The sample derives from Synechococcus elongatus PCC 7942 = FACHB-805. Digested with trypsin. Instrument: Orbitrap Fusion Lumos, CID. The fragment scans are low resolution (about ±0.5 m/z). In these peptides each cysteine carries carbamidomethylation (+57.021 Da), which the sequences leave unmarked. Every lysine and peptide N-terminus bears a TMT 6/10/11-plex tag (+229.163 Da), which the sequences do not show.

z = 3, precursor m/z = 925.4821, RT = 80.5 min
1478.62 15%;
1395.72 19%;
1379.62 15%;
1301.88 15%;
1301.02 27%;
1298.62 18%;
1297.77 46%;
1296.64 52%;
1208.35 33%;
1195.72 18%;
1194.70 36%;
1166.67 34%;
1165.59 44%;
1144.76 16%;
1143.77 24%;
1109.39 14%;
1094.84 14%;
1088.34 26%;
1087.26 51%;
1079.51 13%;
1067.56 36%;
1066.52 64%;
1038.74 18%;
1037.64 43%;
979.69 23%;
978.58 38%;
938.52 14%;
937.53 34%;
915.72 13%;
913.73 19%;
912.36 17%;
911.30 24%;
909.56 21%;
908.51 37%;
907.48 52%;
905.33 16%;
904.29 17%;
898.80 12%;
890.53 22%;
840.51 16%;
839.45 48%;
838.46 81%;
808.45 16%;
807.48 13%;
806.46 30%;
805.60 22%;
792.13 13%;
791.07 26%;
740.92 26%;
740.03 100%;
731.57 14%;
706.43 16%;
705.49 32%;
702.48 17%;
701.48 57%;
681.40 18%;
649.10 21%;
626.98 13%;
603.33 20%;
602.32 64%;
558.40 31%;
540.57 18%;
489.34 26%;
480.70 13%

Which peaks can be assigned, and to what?
740.03 (b12(2+) or y20(3+)) | 838.46 (y7) | 602.32 (y5) | 1066.52 (y9) | 701.48 (y6) | 1296.64 (y11) | 907.48 (b6) | 1087.26 (b18(2+)) | 839.45 (y7 M+1) | 1297.77 (y11 M+1) | 1165.59 (y10) | 1037.64 (b17(2+)) | 978.58 (b7) | 908.51 (b6 M+1) | 1194.70 (b9) | 1067.56 (y9 M+1) | 937.53 (y8) | 1166.67 (y10 M+1) | 705.49 (b4) | 558.40 (b3) | 806.46 (b5) | 1301.02 (b22(2+)) | 791.07 (y14(2+)) | 489.34 (y4) | 1143.77 (b19(2+)) | 979.69 (b7 M+1) | 805.60 (b13(2+)) | 649.10 (y11(2+)) | 603.33 (y5 M+1) | 1395.72 (y12) | 1195.72 (b9 M+1) | 681.40 (b11-H2O(2+)) | 702.48 (y6 M+1) | 706.43 (b4 M+1) | 1379.62 (b11) | 938.52 (y8 M+1) | 1109.39 (y20(2+)) | 1079.51 (b8) | 807.48 (b5 M+1)

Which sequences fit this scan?
TQVFTTATDGQVMVEVHVLQGER - confident

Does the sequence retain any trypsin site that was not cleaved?
No site was missed.